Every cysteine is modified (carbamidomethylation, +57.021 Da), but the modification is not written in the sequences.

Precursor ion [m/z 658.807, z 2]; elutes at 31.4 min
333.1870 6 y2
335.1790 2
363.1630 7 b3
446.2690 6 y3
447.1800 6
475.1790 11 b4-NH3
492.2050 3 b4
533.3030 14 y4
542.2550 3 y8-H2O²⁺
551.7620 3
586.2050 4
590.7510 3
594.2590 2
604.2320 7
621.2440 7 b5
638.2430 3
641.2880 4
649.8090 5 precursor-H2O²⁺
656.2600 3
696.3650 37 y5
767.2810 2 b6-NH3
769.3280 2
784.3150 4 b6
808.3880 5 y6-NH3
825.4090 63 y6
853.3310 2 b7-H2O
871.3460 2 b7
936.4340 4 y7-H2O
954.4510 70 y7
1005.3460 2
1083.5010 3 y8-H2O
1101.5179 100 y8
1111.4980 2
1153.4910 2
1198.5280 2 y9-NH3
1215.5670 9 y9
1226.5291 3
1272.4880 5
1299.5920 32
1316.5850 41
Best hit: TNFEEYSLWK
Est. probability: 99%
Modified residues: none
Formula: C62H85N13O19
Calculated mass: 1315.6085 Da
Matched intensity: 74%
Protein's organism: Periconia digitata

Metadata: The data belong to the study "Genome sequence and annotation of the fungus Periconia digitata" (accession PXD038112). The sample was sourced from Periconia digitata. Sample conditions: strain: Y3 (CNCM I-4278); material: mycelium. The peptides result from digestion with trypsin. The peptides were measured on timsTOF Pro.